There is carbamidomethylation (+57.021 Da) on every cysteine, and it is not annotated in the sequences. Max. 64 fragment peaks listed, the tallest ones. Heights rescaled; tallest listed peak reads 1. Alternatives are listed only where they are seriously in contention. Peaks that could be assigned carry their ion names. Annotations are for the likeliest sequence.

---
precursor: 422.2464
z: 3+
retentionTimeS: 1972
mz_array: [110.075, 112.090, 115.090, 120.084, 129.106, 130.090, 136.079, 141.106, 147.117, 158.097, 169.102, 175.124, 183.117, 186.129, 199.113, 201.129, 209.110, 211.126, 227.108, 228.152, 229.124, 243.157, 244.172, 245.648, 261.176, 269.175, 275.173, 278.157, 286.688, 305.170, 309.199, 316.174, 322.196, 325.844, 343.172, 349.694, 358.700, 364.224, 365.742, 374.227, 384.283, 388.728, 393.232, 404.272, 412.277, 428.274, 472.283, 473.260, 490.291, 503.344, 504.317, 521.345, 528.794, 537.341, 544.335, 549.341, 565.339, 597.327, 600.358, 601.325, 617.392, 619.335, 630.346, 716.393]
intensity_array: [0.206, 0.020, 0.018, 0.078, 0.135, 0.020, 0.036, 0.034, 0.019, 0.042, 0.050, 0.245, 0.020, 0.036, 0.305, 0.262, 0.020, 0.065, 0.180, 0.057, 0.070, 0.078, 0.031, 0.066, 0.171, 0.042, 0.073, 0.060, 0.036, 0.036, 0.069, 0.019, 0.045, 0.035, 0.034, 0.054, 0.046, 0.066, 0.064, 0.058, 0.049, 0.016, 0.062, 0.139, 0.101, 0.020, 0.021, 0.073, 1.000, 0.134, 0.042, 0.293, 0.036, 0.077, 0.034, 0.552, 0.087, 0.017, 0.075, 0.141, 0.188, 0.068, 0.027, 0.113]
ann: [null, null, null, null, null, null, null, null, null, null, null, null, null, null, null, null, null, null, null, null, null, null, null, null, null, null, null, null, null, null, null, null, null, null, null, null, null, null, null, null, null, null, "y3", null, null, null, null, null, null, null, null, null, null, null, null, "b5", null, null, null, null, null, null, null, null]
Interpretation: VKIAHPEPAFR
Posterior probability: 0.45
Also possible: none of these (0.55)
Precursor neutral mass: 1263.717 Da

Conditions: The sample material stems from Homo sapiens. The spectra were recorded with HCD fragmentation.